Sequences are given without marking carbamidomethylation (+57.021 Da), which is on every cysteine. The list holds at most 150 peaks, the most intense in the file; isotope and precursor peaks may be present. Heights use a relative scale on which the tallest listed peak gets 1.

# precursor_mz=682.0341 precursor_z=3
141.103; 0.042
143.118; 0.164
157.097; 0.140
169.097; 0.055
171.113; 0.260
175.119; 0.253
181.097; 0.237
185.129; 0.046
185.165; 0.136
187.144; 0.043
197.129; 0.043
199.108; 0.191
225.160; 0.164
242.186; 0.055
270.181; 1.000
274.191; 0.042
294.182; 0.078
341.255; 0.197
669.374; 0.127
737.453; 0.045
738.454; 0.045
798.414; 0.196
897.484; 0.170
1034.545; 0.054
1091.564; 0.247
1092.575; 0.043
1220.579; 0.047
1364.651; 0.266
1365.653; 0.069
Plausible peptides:
- VGIVPTLGSEGHVETFFVR (secure, 99%)
Monoisotopic mass: 2043.0789 Da
Explained intensity: 81%
Backbone bonds with an ion: 11 of 18
Residues whose order the peaks leave open: V1-G2, V4-L7, S9-E10, T15-F17
Annotation:
175.119 → y1 +R
274.191 → y2 +V
669.374 → y5 +TFF
798.414 → y6 +E
897.484 → y7 +V
1034.545 → y8 +H
1091.564 → y9 +G
1364.651 → y12 +GSE
157.097 → b2 +VG
270.181 → b3 +I
737.453 → b8
242.186 → a3
143.118 → int GI-CO
171.113 → int GI
181.097 → int PT-H2O
197.129 → int VP
199.108 → int PT
1092.575 → y9 13C
1365.653 → y12 13C

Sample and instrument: The analysed material came from Microbacterium sp. The sample: strain: HG3. Enzymatic digestion was performed using trypsin. Data were collected on Q Exactive HF.